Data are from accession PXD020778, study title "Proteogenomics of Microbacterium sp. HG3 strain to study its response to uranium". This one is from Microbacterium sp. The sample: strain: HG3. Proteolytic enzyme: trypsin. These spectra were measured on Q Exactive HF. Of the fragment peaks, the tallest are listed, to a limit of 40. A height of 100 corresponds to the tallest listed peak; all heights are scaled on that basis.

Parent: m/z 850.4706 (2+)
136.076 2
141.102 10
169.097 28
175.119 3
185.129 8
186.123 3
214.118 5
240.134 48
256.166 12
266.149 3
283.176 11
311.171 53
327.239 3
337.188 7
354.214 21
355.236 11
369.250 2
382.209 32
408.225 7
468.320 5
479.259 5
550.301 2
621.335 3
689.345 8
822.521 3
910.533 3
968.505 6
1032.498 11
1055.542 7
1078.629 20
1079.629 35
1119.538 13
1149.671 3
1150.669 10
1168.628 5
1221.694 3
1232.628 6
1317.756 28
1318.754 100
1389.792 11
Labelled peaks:
y6 689.345
y9 1032.498
y10 1119.538
y11 1232.628
b2 185.129
b3 256.166
b4 355.236
b5 468.320
y9-CH4SO 968.505
y10-CH4SO 1055.542
y11-CH4SO 1168.628
a4 327.239
Possible identities: {"ALAVLLSPVM[Oxidation]PQSTEK": "90%"}
Modified residues: oxidation on M10
Formula: C75H130N18O24S
Theoretical neutral mass: 1698.9226 Da
Precursor mass error: +2.4 ppm
Source protein: Methionine--tRNA ligase (metG, A0AAJ5V8S7)
Residues: 467-482
Measured neutral mass: 1698.927 Da
Residues the ladder does not order: A1-L2, P8-M10, P11-K16